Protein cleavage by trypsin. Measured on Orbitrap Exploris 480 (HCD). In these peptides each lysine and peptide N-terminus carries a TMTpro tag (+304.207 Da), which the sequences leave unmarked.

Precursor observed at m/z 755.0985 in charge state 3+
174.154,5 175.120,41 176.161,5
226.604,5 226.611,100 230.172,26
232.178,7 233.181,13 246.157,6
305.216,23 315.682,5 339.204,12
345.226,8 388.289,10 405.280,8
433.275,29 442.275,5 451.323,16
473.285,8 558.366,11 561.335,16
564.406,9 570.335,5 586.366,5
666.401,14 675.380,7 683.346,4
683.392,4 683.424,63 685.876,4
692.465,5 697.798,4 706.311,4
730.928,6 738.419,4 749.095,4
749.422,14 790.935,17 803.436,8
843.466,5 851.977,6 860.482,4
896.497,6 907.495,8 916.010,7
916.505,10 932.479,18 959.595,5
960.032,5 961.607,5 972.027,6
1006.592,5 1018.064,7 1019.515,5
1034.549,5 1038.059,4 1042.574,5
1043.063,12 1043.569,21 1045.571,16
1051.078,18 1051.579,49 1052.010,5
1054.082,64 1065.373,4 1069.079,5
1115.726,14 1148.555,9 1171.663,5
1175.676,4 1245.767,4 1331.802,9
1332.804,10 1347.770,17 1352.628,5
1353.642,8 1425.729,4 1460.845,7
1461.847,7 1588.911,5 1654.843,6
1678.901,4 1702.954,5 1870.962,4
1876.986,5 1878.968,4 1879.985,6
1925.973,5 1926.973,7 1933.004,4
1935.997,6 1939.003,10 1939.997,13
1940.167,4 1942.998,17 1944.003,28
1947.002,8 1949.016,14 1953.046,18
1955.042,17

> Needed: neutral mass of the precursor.
Neutral mass: 2262.274 Da; formula: (m/z − 1.00728) × 3.

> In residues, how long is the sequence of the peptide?
It contains 14 residues.

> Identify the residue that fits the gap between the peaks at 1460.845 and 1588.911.
It works out to 128.066, which fits glutamine (Q) (residue mass 128.059).

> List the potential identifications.
QQNQESEKPLQVAR
Reliability: 99%

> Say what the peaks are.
{"175.120": "y1", "246.157": "y2", "345.226": "y3", "473.285": "y4", "586.366": "y5", "683.424": "y6", "1115.726": "y7", "558.366": "y7^2+", "1331.802": "y9", "666.401": "y9^2+", "1460.845": "y10", "730.928": "y10^2+", "1588.911": "y11", "1702.954": "y12", "851.977": "y12^2+", "916.010": "y13^2+", "433.275": "b1", "561.335": "b2", "675.380": "b3", "803.436": "b4", "932.479": "b5", "1019.515": "b6", "1148.555": "b7", "790.935": "b8^2+", "960.032": "b11^2+", "843.466": "y12-NH3^2+", "907.495": "y13-NH3^2+", "405.280": "a1", "749.095": "precursor-H2O^3+", "749.422": "precursor-NH3^3+", "339.204": "int(PLQ)", "305.216": "tag ion", "916.505": "y13^2+ 13C", "1332.804": "y9 13C", "1461.847": "y10 13C"}

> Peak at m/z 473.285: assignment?
What appears at m/z 473.285 is y4, namely the last 4 residues (QVAR), charge 1+.

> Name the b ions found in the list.
b1, b2, b3, b4, b5, b6, b7, b8 and b11.